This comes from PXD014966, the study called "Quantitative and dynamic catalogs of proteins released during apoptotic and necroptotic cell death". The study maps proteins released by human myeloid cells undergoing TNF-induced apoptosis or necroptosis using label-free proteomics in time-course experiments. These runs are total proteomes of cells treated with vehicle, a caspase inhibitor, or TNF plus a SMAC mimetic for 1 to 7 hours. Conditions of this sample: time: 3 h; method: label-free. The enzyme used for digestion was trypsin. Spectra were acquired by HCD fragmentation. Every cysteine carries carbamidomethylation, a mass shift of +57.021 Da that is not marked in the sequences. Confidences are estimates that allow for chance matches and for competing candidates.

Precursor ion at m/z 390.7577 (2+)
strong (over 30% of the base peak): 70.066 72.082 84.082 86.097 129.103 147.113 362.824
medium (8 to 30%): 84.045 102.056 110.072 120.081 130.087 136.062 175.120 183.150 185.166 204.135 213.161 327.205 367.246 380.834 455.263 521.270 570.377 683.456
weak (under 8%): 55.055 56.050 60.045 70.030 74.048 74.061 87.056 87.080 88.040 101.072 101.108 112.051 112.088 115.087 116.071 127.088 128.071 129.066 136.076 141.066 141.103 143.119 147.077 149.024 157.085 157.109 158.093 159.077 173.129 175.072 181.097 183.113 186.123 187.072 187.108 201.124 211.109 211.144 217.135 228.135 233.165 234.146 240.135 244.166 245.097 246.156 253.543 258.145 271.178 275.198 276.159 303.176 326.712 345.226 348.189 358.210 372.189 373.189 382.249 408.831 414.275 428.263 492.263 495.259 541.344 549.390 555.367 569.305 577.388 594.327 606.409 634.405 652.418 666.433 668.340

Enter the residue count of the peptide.
The peptide is 7 residues long.

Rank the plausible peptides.
PLRPLGK
Chance of being right: 95%
Close rivals: none in contention

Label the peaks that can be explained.
- 147.113: y1
- 204.135: y2
- 414.275: y4
- 570.377: y5
- 683.456: y6
- 211.144: b2
- 367.246: b3
- 577.388: b5
- 634.405: b6
- 129.103: y1-H2O
- 130.087: y1-NH3
- 186.123: y2-H2O
- 187.108: y2-NH3
- 666.433: y6-NH3
- 183.150: a2
- 549.390: a5
- 606.409: a6
- 382.249: parent-NH3^2
- 70.066: imm(P)
- 84.082: imm(K-NH3)
- 86.097: imm(L/I)
- 101.108: imm(K)
- 112.088: imm(R-NH3)

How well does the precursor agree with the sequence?
Calc. m/z 390.7582, error -1.2 ppm.